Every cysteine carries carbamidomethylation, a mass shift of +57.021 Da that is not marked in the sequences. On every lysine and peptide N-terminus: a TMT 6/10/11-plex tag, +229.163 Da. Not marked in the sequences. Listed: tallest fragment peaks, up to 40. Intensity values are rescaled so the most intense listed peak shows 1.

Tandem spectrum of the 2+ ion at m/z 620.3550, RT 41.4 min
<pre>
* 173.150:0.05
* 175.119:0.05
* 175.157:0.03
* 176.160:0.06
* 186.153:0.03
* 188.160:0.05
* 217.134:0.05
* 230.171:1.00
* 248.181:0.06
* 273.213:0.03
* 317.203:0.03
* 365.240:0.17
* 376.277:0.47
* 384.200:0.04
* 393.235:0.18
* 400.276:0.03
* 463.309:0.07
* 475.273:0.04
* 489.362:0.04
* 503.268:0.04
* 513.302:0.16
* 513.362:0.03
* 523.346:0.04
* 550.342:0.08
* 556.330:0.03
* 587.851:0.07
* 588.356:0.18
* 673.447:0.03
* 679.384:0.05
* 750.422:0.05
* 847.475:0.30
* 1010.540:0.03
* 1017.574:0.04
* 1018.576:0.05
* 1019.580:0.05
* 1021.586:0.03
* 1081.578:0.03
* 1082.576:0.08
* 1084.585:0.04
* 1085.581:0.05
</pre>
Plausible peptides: {"YPAESSK": "very strong"}
PTMs: only the fixed ones
Molecular formula: C50[13C]8H92N10[15N]2O17
Monoisotopic mass: 1238.6912 Da
Taxon: Mus musculus
Observed mass: 1238.695 Da
Ions assigned: 230.171 (whole tag); 365.240 (a1); 376.277 (y1); 393.235 (b1); 463.309 (y2); 550.342 (y3); 679.384 (y4); 750.422 (y5); 847.475 (y6)

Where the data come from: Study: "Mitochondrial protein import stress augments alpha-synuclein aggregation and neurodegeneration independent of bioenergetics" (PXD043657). Derived from Mus musculus. Recorded for this sample: material: spinal cord, Triton X-100 insoluble fraction; extract: 0.5% Triton X-100 insoluble fraction. Proteolysis was carried out with trypsin. What were the spectra measured on? Orbitrap Fusion Lumos.